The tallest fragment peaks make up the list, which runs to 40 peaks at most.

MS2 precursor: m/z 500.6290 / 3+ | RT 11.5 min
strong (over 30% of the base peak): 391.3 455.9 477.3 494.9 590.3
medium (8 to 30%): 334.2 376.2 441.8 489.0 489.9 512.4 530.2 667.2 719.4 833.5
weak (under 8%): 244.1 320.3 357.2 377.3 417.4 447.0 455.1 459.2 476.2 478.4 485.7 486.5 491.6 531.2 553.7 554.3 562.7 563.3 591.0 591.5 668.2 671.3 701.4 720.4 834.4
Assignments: 376.2 -> y1 +K(tmt) | 477.3 -> y2 +T | 590.3 -> y3 +L | 719.4 -> y4 +E | 833.5 -> y5 +N | 417.4 -> y5++ | 485.7 -> y6++ +H | 530.2 -> b4 | 667.2 -> b5 +H | 334.2 -> b5++ | 391.3 -> b6++ +N | 455.9 -> b7++ +E | 562.7 -> b9++ +LT | 701.4 -> y4-H2O | 494.9 -> prec-H2O+++ | 377.3 -> y1 13C | 478.4 -> y2 13C | 531.2 -> b4 13C | 668.2 -> b5 13C | 720.4 -> y4 13C | 834.4 -> y5 13C
Sequence: (tmt)-SAAAHNELTK(tmt)
Estimated probability: 0.99
Modified residues: a TMT 6/10/11-plex tag on the N-terminus and a TMT 6/10/11-plex tag on K10 | Precursor error: +9.5 ppm | Share of listed intensity explained: 76% | Backbone bonds with an ion: 6 of 9 | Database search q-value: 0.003 | Protein match: Type II NADH:quinone oxidoreductase (ndh, P00393) | Protein positions: 229-238 | Protein's organism: Escherichia coli | Observed mass: 1498.865 Da | Termini: one end was not made by the enzyme

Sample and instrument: The analysed material came from Escherichia coli. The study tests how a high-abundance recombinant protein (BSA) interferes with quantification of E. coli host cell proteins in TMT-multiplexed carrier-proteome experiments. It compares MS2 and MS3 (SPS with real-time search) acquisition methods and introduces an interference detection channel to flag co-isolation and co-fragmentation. Experimental condition: strain: DH5-alpha; material: cell lysate digest; medium: LB broth. The sample was digested using trypsin. Acquired on Orbitrap Fusion with CID. The fragment scans are low resolution (about ±0.5 m/z).